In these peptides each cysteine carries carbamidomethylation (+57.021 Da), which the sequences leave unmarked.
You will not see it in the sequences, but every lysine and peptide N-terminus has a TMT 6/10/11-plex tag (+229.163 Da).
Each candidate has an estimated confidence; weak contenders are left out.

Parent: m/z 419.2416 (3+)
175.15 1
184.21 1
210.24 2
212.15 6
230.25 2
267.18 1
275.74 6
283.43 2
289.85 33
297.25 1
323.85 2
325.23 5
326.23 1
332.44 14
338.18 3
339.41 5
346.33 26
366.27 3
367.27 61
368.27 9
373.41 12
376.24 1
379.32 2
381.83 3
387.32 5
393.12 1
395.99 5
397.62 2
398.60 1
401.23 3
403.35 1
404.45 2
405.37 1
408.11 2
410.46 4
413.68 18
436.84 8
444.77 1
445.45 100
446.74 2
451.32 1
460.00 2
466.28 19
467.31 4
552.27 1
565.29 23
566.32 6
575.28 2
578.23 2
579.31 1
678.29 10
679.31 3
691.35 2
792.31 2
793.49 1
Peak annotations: 283.43 = y4^2, 289.85 = b3^2, 338.18 = y2, 346.33 = b4^2, 367.27 = b1, 368.27 = b1 13C, 395.99 = b5^2, 436.84 = y7-17^2, 445.45 = y7^2, 466.28 = y3, 467.31 = y3 13C, 565.29 = y4, 566.32 = y4 13C, 578.23 = b3, 678.29 = y5, 679.31 = y5 13C, 792.31 = y6, 793.49 = y6 13C
Candidate peptides:
#1 HPNIVQYR (99%)
PTMs: only the fixed ones
Chemical formula: C54[13C]4H91N16[15N]O14
Monoisotopic mass: 1254.7036 Da
Mass error: -0.5 ppm
Explained intensity: 72%
Backbone bonds with an ion: 6 of 7
Protein: Serine/threonine-protein kinase Nek1 (NEK1, Q96PY6)
Observed mass: 1254.703 Da
Residues the ladder does not order: Y7-R8

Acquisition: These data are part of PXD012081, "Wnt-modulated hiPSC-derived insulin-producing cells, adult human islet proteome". Sample species: Homo sapiens. Sample details: run type: fraction series; material: hiPSC-derived pancreatic endocrine cells and adult pancreatic islets (mixed in TMT pool); extract: basic pH reversed-phase peptide fraction. The protease here was trypsin. Acquisition details: instrument Orbitrap Fusion, fragmentation CID. The fragment scans are low resolution (about ±0.5 m/z).